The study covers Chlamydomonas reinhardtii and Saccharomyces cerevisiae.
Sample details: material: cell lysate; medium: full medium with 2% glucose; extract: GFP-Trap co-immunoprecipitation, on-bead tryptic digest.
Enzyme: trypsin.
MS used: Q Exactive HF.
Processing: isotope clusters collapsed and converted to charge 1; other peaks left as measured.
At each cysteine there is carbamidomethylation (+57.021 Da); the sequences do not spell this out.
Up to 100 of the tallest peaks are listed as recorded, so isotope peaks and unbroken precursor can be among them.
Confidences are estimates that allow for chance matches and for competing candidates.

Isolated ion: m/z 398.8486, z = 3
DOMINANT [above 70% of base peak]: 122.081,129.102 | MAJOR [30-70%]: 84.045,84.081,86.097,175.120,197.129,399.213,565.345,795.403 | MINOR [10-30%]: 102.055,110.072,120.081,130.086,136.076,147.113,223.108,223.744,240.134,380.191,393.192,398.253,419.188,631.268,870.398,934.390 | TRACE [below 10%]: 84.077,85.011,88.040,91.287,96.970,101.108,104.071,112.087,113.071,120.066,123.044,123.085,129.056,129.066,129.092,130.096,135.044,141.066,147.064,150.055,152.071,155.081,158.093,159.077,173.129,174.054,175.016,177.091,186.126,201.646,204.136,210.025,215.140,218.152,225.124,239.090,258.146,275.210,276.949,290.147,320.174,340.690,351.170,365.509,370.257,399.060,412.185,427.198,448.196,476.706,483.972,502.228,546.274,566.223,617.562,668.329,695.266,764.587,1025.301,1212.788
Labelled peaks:
- Imm-E-H2O, 84.045
- Imm-K-NH3, 84.081
- Imm-L/I, 86.097
- Imm-D, 88.040
- Imm-K, 101.108
- a1+, 102.055
- Imm-R-NH3, 112.087
- y1-NH3+, 158.093
- y1+, 175.120
- a2+, 215.140
- b2-H2O+, 225.124
- y2+, 290.147
- y6++, 412.185
- y3+, 419.188
- y7++, 476.706
- y4-CH4SO+, 502.228
- y4+, 566.223
- y5-CH4SO+, 631.268
- y5+, 695.266
- y7-H2O+, 934.390
Candidate peptides:
1. ELEKEM(ox)EDR	high
Mods: oxidation on M6
Chemical formula: C47H79N13O21S
Error: +0.5 ppm
From protein: Bud site selection protein 22 (BUD22, Q04347)
Position in protein: 434-442
Species: Saccharomyces cerevisiae
Neutral mass: 1193.524 Da
Residues the ladder does not order: E1-L2